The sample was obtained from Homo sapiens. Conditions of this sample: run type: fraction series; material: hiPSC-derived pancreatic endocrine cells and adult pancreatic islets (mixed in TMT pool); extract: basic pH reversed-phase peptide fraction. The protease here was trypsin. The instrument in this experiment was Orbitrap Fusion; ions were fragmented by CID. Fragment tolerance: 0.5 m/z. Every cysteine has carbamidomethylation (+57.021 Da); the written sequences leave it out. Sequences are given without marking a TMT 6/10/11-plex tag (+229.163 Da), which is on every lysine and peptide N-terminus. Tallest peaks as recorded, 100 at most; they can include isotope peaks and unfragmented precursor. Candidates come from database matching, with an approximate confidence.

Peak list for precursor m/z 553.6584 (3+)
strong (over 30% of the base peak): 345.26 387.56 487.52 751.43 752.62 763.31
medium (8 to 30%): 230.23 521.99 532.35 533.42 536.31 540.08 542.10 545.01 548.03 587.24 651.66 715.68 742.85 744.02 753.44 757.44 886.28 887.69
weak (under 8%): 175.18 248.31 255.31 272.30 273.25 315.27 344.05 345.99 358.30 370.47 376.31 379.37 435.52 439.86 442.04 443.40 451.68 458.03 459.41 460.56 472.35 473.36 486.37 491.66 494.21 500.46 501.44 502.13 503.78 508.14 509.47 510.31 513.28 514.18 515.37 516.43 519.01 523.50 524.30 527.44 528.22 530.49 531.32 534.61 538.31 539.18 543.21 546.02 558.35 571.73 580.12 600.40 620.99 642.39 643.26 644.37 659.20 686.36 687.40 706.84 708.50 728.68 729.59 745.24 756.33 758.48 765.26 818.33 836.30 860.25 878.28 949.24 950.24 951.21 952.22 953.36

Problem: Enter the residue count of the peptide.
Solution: The peptide is 10 residues long.

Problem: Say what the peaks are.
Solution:
175.18,y1 +R
532.35,y2 +K
387.56,y4(2+) +LQ
487.52,y6(2+) +AE
587.24,y8(2+) +AQ
651.66,y9(2+) +E
358.30,b1 +Q
558.35,b3 +EA
686.36,b4 +Q
757.44,b5 +A
742.85,b9(2+)
515.37,y2-NH3
548.03,precursor-H2O(3+)
687.40,b4 isotope
758.48,b5 isotope

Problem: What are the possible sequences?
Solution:
* QEAQAELQKR (0.99)

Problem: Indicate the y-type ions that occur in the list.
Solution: y1, y2, y4, y6, y8 and y9.